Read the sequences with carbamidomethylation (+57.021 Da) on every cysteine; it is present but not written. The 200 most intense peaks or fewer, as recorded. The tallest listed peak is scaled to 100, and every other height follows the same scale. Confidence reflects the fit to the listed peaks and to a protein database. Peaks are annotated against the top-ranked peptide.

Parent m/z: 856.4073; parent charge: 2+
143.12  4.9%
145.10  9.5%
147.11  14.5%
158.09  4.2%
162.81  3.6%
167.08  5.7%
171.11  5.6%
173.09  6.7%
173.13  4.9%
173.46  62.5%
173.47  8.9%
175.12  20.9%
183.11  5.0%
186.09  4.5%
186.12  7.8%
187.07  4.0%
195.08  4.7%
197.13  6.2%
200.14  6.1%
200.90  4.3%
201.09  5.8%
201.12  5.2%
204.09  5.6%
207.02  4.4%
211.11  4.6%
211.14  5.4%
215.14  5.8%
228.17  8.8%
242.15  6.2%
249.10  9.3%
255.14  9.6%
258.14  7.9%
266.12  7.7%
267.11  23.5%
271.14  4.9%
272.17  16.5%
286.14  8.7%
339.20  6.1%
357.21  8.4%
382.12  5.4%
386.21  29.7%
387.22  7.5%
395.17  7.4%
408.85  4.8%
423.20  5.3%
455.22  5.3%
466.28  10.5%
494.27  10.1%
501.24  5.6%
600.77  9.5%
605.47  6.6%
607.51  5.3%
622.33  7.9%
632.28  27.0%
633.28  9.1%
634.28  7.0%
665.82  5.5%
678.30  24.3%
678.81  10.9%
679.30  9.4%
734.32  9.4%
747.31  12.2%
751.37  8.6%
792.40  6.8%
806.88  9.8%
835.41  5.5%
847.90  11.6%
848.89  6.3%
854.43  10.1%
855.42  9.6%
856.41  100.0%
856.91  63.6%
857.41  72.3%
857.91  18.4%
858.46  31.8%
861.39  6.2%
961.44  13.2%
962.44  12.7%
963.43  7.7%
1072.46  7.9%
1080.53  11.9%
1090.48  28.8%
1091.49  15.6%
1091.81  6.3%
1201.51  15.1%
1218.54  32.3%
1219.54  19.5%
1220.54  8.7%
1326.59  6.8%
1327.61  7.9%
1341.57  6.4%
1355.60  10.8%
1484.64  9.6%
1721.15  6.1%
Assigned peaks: 158.09 y1-NH3; 175.12 y1; 197.13 internal-TL-H2O; 211.14 b2-NH3; 215.14 internal-TL; 228.17 b2; 249.10 internal-EH-H2O; 255.14 y2-NH3; 258.14 internal-KE; 266.12 internal-HQ; 267.11 internal-EH; 272.17 y2; 339.20 b3-H2O; 357.21 b3; 386.21 y3; 387.22 y3 isotope; 395.17 internal-EHQ; 466.28 a4; 494.27 b4; 501.24 y4; 600.77 y10-H2O++; 622.33 b5; 632.28 y5; 633.28 y5 isotope; 678.30 y11++; 678.81 y11++ isotope; 679.30 y11++ 2nd isotope; 747.31 y6; 751.37 b6; 806.88 y13++; 856.41 parent++; 856.91 parent++ isotope; 857.41 parent++ 2nd isotope; 857.91 parent++ 3rd isotope; 961.44 y8; 962.44 y8 isotope; 1072.46 y9-H2O; 1080.53 b9; 1090.48 y9; 1091.49 y9 isotope; 1201.51 y10-NH3; 1218.54 y10; 1219.54 y10 isotope; 1326.59 b11; 1355.60 y11; 1484.64 y12
Proposed peptide: VKEHQETLDMDNPR [99%]
Mods: none
Precursor mass error: +0.3 ppm
Matched intensity: 66%
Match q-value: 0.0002
Residues whose order the peaks leave open: T7-L8

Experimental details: The digesting enzyme was trypsin. These are HCD spectra acquired on Orbitrap Fusion.